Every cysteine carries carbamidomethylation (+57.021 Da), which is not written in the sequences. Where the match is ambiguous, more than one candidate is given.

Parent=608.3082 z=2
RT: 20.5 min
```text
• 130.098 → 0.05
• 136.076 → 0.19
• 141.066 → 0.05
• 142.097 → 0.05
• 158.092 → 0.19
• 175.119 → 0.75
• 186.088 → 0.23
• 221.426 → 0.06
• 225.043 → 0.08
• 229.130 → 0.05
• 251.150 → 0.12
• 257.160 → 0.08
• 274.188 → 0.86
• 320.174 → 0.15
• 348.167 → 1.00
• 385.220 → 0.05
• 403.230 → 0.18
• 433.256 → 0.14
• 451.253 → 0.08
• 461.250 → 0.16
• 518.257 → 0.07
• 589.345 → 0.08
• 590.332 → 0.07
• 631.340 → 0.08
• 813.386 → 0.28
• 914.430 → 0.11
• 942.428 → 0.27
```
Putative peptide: GAGAGDRLDEVR
Chance of being right: 0.99
PTMs: none | Elemental formula: C48H82N18O19 | Monoisotopic mass: 1214.6004 Da | Precursor error: +1.2 ppm | Matched intensity: 58% | Bond coverage: 6 of 11 | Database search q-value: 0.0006 | Protein: Apolipoprotein E (APOE, F6VBP9) | Protein positions: 233-244 | Species: Equus caballus | Neutral mass: 1214.602 Da | Peptide ends: one end was not made by the enzyme
Matched peaks:
175.119,y1
274.188,y2
403.230,y3
518.257,y4
631.340,y5
186.088,b3
813.386,b9
942.428,b10
257.160,y2-NH3
385.220,y3-H2O
158.092,a3
914.430,a10

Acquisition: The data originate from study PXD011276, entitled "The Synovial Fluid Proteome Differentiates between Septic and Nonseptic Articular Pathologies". Species sampled: Equus caballus. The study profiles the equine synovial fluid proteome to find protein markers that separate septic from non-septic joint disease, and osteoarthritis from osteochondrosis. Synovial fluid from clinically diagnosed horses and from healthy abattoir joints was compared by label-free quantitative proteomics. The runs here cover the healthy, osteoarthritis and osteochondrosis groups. Conditions of this sample: material: synovial fluid; health: osteoarthritis; extract: ProteoMiner low-abundance protein enrichment, on-bead tryptic digest. Protein digestion was performed with trypsin. The data come from Q Exactive.